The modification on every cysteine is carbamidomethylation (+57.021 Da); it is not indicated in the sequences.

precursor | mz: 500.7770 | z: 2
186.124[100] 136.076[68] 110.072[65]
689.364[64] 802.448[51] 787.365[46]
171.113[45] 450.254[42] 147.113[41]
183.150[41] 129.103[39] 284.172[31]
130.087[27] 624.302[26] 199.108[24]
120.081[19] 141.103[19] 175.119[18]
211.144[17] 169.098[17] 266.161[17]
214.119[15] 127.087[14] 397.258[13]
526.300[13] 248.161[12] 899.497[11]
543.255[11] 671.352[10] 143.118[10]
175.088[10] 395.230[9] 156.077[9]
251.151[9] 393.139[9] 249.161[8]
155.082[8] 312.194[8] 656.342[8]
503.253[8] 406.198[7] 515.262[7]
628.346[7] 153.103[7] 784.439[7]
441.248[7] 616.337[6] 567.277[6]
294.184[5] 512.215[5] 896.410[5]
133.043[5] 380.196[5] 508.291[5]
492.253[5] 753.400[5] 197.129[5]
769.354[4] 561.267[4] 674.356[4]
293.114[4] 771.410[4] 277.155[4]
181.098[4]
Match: TPLYELHK [very strong, 99%]
Formula: C47H73N11O13
Monoisotopic mass: 999.5389 Da
Matched intensity: 63%
Backbone bonds with an ion: 7 of 7
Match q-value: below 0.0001
From protein: Aminomethyltransferase (A0A8R1WNB4)
Location: 36-43
Protein's organism: Bombyx mori
Measured neutral mass: 999.539 Da
Matched peaks:
ion	m/z
y1	147.113
y2	284.172
y3	397.258
y4	526.300
y5	689.364
y6	802.448
y7	899.497
y7^2	450.254
b2	199.108
b3	312.194
y1-H2O	129.103
y1-NH3	130.087
y2-H2O	266.161
y4-H2O	508.291
y5-H2O	671.352
y6-H2O	784.439
y7-H2O^2	441.248
b2-H2O	181.098
b3-H2O	294.184
a2	171.113
int PL-CO	183.150
int PL	211.144
int LY-CO	249.161
int LH	251.151
int LY	277.155
int YE	293.114
int ELH	380.196
int LYE	406.198
int PLYE	503.253
int YELH	543.255
int PLYEL	616.337
int PLYELH	753.400
imm. H	110.072
imm. Y	136.076
Probably co-isolated: NVYGGDFTK, 2+, precursor 500.74. Ions: b2 214.119, y2 248.161, y3 395.230, y5 567.277, y6 624.302, y7 787.365

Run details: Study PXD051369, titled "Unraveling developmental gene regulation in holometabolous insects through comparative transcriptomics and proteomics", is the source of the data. The material is from Bombyx mori. Experimental condition: material: whole animal; time: pupa, day 3 post-pupation; stage: pupa. The proteins underwent trypsin digestion. Note that the data were acquired on Orbitrap Exploris 480 with HCD fragmentation.